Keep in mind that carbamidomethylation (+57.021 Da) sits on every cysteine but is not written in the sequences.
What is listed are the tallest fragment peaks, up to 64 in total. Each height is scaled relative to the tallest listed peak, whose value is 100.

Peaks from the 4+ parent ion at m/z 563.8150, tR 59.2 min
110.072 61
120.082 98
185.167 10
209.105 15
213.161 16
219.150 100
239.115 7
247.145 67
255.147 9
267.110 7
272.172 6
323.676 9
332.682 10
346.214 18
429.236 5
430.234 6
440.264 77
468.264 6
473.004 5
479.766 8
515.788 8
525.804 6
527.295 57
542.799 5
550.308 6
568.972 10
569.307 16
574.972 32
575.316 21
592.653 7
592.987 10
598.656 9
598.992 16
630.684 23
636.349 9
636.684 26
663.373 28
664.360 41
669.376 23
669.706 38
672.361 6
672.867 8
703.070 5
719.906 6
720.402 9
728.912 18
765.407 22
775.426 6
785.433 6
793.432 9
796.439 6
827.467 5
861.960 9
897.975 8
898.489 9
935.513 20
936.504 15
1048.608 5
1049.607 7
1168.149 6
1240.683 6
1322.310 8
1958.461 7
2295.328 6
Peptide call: FVVLAHEIGHTLGLTHSPAPR
Confidence in the match: 99%
Modified residues: none | Chemical formula: C103H162N30O27 | Precursor error: +3.7 ppm | Bond coverage: 15 of 20 | Source protein: Matrix metalloproteinase-28 (MMP28, Q9H239) | Position in protein: 235-255 | Organism: Homo sapiens | Residues whose order the peaks leave open: F1-V2, G9-H10, G13-L14, P18-A19, P20-R21
Peaks accounted for: imm H = 110.072, imm F = 120.082, internal-VL-CO = 185.167, internal-AH = 209.105, internal-VL = 213.161, a_2 = 219.150, internal-HT = 239.115, b_2 = 247.145, y_2-NH3 = 255.147, internal-HE = 267.110, y_2 = 272.172, y_6-H2O(2+) = 323.676, y_6(2+) = 332.682, b_3 = 346.214, y_4 = 440.264, y_9(2+) = 468.264, y_10-H2O(2+) = 515.788, y_5 = 527.295, y_16(3+) = 574.972, y_11(2+) = 575.316, y_17(3+) = 598.656, y_17(3+) 13C = 598.992, y_18(3+) = 636.349, y_13-H2O(2+) = 663.373, y_6 = 664.360, y_19(3+) = 669.376, y_19(3+) 13C = 669.706, y_13(2+) = 672.361, y_13(2+) 13C = 672.867, y_14-H2O(2+) = 719.906, y_14-NH3(2+) = 720.402, y_14(2+) = 728.912, y_7 = 765.407, y_15(2+) = 793.432, b_7 = 796.439, y_16(2+) = 861.960, b_17-H2O(2+) = 897.975, y_9 = 935.513, y_10 = 1048.608

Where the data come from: The sample originates from Homo sapiens. Fragmentation method: HCD.